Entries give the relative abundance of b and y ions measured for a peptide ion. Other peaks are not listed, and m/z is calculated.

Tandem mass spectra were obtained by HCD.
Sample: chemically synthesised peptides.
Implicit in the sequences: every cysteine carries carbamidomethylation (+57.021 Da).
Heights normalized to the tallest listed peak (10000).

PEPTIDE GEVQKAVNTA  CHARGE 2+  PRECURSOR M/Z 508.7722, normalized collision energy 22
#1 pk 187.071 5659 <b2+>
#2 pk 191.103 6187 <y2+>
#3 pk 286.140 3948 <b3+>
#4 pk 305.146 4736 <y3+>
#5 pk 366.206 395 <y7++>
#6 pk 404.214 658 <y4+>
#7 pk 413.725 1316 <b8++>
#8 pk 414.198 1842 <b4+>
#9 pk 415.740 9868 <y8++>
#10 pk 464.248 9604 <b9++>
#11 pk 475.251 1053 <y5+>
#12 pk 480.261 263 <y9++>
#13 pk 542.293 921 <b5+>
#14 pk 603.346 4211 <y6+>
#15 pk 613.330 2106 <b6+>
#16 pk 712.399 10000 <b7+>
#17 pk 731.405 6709 <y7+>
#18 pk 826.442 7236 <b8+>
#19 pk 830.473 4343 <y8+>
#20 pk 927.489 658 <b9+>

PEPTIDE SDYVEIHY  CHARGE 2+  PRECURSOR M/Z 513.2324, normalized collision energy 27
#1 pk 182.081 7700 <y1+>
#2 pk 203.066 5898 <b2+>
#3 pk 319.140 7798 <y2+>
#4 pk 366.130 4199 <b3+>
#5 pk 412.203 2500 <y6++>
#6 pk 432.224 3000 <y3+>
#7 pk 465.198 500 <b4+>
#8 pk 561.267 9702 <y4+>
#9 pk 594.241 500 <b5+>
#10 pk 660.335 10000 <y5+>
#11 pk 823.398 9302 <y6+>
#12 pk 938.425 1300 <y7+>

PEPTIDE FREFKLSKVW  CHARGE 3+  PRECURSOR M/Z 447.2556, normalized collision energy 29
#1 pk 205.097 6099 <y1+>
#2 pk 304.166 3301 <y2+>
#3 pk 316.692 1200 <y5++>
#4 pk 354.695 1100 <b5++>
#5 pk 380.739 500 <y6++>
#6 pk 411.237 2700 <b6++>
#7 pk 432.261 4099 <y3+>
#8 pk 433.219 4900 <b3+>
#9 pk 454.274 1100 <y7++>
#10 pk 518.795 3899 <y8++>
#11 pk 519.293 10000 <y4+>
#12 pk 568.335 4500 <b9++>
#13 pk 580.288 6499 <b4+>
#14 pk 632.377 3301 <y5+>
#15 pk 708.383 4600 <b5+>
#16 pk 760.472 400 <y6+>
#17 pk 821.467 800 <b6+>
#18 pk 908.499 600 <b7+>

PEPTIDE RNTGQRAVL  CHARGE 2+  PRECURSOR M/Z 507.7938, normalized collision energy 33
#1 pk 132.102 2856 <y1+>
#2 pk 231.170 3809 <y2+>
#3 pk 271.151 952 <b2+>
#4 pk 279.143 1904 <b5++>
#5 pk 357.194 10000 <b6++>
#6 pk 372.199 1904 <b3+>
#7 pk 392.712 2856 <b7++>
#8 pk 429.220 1904 <b4+>
#9 pk 442.246 6665 <b8++>
#10 pk 557.279 2856 <b5+>
#11 pk 643.389 2380 <y6+>
#12 pk 744.436 5239 <y7+>
#13 pk 858.479 10000 <y8+>

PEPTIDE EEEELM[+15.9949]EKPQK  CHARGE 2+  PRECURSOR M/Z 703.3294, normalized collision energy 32
#1 pk 147.113 2100 <y1+>
#2 pk 259.092 6899 <b2+>
#3 pk 275.171 700 <y2+>
#4 pk 372.224 10000 <y3+>
#5 pk 388.135 1801 <b3+>
#6 pk 388.702 400 <y6++>
#7 pk 445.244 1500 <y7++>
#8 pk 500.319 3601 <y4+>
#9 pk 509.766 800 <y8++>
#10 pk 517.178 1400 <b4+>
#11 pk 566.247 400 <b9++>
#12 pk 574.287 1899 <y9++>
#13 pk 629.362 2600 <y5+>
#14 pk 630.262 1100 <b5+>
#15 pk 638.808 900 <y10++>
#16 pk 776.397 4500 <y6+>
#17 pk 889.481 3401 <y7+>
#18 pk 906.340 400 <b7+>
#19 pk 1018.524 1899 <y8+>
#20 pk 1131.487 200 <b9+>
#21 pk 1147.566 2000 <y9+>
#22 pk 1259.546 400 <b10+>

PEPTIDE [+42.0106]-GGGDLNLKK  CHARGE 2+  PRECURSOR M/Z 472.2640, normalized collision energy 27
#1 pk 147.113 3101 <y1+>
#2 pk 157.061 2000 <b2+>
#3 pk 214.082 1400 <b3+>
#4 pk 275.208 2000 <y2+>
#5 pk 308.213 700 <y5++>
#6 pk 329.109 2600 <b4+>
#7 pk 365.727 800 <y6++>
#8 pk 388.292 900 <y3+>
#9 pk 394.237 2900 <y7++>
#10 pk 422.748 10000 <y8++>
#11 pk 442.193 1600 <b5+>
#12 pk 502.335 2000 <y4+>
#13 pk 556.236 700 <b6+>
#14 pk 615.419 2100 <y5+>
#15 pk 669.320 1200 <b7+>
#16 pk 730.446 1200 <y6+>
#17 pk 787.467 900 <y7+>
#18 pk 844.489 1200 <y8+>

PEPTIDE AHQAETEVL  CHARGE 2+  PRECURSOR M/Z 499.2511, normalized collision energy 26
#1 pk 132.102 2800 <y1+>
#2 pk 209.103 200 <b2+>
#3 pk 231.170 1801 <y2+>
#4 pk 319.648 200 <b6++>
#5 pk 337.162 500 <b3+>
#6 pk 384.170 1000 <b7++>
#7 pk 408.199 400 <b4+>
#8 pk 433.704 400 <b8++>
#9 pk 537.242 1200 <b5+>
#10 pk 638.289 1000 <b6+>
#11 pk 767.332 10000 <b7+>
#12 pk 866.400 3799 <b8+>

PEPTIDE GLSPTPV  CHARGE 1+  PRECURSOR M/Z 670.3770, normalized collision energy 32
#1 pk 171.113 1100 <b2+>
#2 pk 215.139 10000 <y2+>
#3 pk 258.145 900 <b3+>
#4 pk 316.187 500 <y3+>
#5 pk 355.198 200 <b4+>
#6 pk 413.239 1300 <y4+>
#7 pk 456.245 700 <b5+>
#8 pk 500.271 400 <y5+>

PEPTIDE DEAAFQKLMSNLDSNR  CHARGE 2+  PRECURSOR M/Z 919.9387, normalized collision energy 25
#1 pk 376.194 10000 <y3+>
#2 pk 726.867 5000 <y12++>
#3 pk 797.904 10000 <y14++>
#4 pk 805.380 10000 <y7+>
#5 pk 862.425 10000 <y15++>
#6 pk 903.457 10000 <b8+>
#7 pk 936.420 10000 <y8+>
#8 pk 1049.504 10000 <y9+>
#9 pk 1177.599 5000 <y10+>
#10 pk 1305.658 5000 <y11+>

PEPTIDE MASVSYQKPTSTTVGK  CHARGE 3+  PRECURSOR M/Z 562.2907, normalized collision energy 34
#1 pk 147.113 1200 <y1+>
#2 pk 203.085 3799 <b2+>
#3 pk 204.134 3799 <y2+>
#4 pk 290.117 1500 <b3+>
#5 pk 303.203 1300 <y3+>
#6 pk 395.719 600 <y8++>
#7 pk 404.250 700 <y4+>
#8 pk 459.766 500 <y9++>
#9 pk 505.298 500 <y5+>
#10 pk 523.796 200 <y10++>
#11 pk 592.330 800 <y6+>
#12 pk 605.327 900 <y11++>
#13 pk 648.843 4199 <y12++>
#14 pk 693.378 900 <y7+>
#15 pk 698.378 1100 <y13++>
#16 pk 741.894 3999 <y14++>
#17 pk 777.412 2900 <y15++>
#18 pk 790.430 10000 <y8+>
#19 pk 918.525 2800 <y9+>
#20 pk 1046.584 1000 <y10+>
#21 pk 1093.535 200 <b10+>
#22 pk 1180.567 200 <b11+>
#23 pk 1209.647 600 <y11+>
#24 pk 1296.679 800 <y12+>

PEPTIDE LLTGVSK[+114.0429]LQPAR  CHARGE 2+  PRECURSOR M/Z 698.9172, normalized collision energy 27
#1 pk 175.119 2400 <y1+>
#2 pk 227.175 4199 <b2+>
#3 pk 343.209 10000 <y3+>
#4 pk 457.264 1801 <y7++>
#5 pk 471.267 5400 <y4+>
#6 pk 535.309 2300 <y9++>
#7 pk 584.352 3799 <y5+>
#8 pk 585.833 9502 <y10++>
#9 pk 642.375 3201 <y11++>
#10 pk 913.521 9800 <y7+>
#11 pk 1054.625 2300 <b9+>
#12 pk 1069.611 4099 <y9+>
#13 pk 1170.659 6699 <y10+>

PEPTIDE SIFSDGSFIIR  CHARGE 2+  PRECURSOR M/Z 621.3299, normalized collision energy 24
#1 pk 175.119 700 <y1+>
#2 pk 201.123 6699 <b2+>
#3 pk 288.203 700 <y2+>
#4 pk 348.192 1899 <b3+>
#5 pk 401.287 500 <y3+>
#6 pk 435.224 500 <b4+>
#7 pk 521.272 7300 <y9++>
#8 pk 548.355 800 <y4+>
#9 pk 550.251 300 <b5+>
#10 pk 577.814 200 <y10++>
#11 pk 635.388 600 <y5+>
#12 pk 692.409 2800 <y6+>
#13 pk 807.436 3799 <y7+>
#14 pk 894.468 6802 <y8+>
#15 pk 1041.536 10000 <y9+>